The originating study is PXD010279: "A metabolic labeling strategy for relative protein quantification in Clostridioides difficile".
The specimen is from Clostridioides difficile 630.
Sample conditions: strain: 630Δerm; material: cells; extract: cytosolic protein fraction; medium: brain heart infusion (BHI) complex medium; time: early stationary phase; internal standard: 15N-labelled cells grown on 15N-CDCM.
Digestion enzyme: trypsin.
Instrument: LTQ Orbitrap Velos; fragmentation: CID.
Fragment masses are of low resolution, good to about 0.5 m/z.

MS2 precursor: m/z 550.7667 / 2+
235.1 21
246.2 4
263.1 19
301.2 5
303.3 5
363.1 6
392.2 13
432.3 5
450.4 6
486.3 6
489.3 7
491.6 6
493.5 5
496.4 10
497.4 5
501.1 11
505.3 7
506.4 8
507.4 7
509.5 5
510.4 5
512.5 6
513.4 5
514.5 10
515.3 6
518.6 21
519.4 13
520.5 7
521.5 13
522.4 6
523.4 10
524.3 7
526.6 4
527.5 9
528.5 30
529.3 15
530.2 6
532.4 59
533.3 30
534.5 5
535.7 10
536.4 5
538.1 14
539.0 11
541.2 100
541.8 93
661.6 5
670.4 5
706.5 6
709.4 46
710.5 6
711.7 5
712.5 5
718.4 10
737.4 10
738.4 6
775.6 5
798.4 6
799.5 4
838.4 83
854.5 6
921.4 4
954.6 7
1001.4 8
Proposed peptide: VYEYGGEGVK
Probability: 99%
Chemical formula: C50H73N11O17
Precursor error: +0.2 ppm
Intensity explained: 36%
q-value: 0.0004
Protein: Aconitate hydratase (Citrate hydro-lyase) (acnB, Q18A28)
Observed mass: 1099.519 Da
Stretches of unproven order: Y4-G5
Annotation:
a2: 235.1
y2: 246.2
b2: 263.1
y3: 303.3
b3: 392.2
y4: 432.3
y5: 489.3
prec-H2O^2: 541.8
y7: 709.4
y7 M+1: 710.5
b7: 798.4
y8: 838.4
b9: 954.6
y9: 1001.4